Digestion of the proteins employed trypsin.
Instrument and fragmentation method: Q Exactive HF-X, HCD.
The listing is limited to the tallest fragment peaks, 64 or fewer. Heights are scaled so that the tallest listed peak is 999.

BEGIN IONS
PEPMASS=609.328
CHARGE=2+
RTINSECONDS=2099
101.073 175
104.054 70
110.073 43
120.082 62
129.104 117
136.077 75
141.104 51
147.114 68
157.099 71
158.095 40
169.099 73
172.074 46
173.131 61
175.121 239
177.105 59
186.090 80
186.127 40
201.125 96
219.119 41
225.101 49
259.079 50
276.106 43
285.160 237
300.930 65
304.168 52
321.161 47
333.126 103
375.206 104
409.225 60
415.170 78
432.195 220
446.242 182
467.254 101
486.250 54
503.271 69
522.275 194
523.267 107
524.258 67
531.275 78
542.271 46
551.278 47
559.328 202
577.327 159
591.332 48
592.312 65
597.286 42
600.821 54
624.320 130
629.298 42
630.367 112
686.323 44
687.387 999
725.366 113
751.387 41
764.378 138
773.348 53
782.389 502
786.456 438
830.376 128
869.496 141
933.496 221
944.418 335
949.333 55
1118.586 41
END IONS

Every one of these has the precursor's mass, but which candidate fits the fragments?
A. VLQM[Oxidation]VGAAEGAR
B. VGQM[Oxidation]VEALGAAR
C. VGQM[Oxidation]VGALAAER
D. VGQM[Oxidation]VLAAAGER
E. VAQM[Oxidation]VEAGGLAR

Answer: C
Matching b and y ions: 1 for A, 8 for B, 12 for C, 9 for D and 2 for E.

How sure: near certain
Matched peaks: 687.387: y7; 786.456: y8; 175.121: y1; 285.160: b3; 933.496: y9; 432.195: b4; 559.328: y5; 522.275: y10-H2O++; 446.242: y4; 101.073: immonium Q; 577.327: parent-CH4SO++; 869.496: y9-CH4SO; 129.104: a2; 630.367: y6; 375.206: y3; 333.126: GQM[Oxidation] internal; 467.254: y9++; 186.090: GQ internal; 531.275: y10++; 415.170: b4-NH3; 157.099: b2; 104.054: immonium M; 600.821: parent-NH3++; 304.168: y2; 551.278: y11-NH3++; 276.106: QM[Oxidation] internal; 1118.586: y11; 158.095: y1-NH3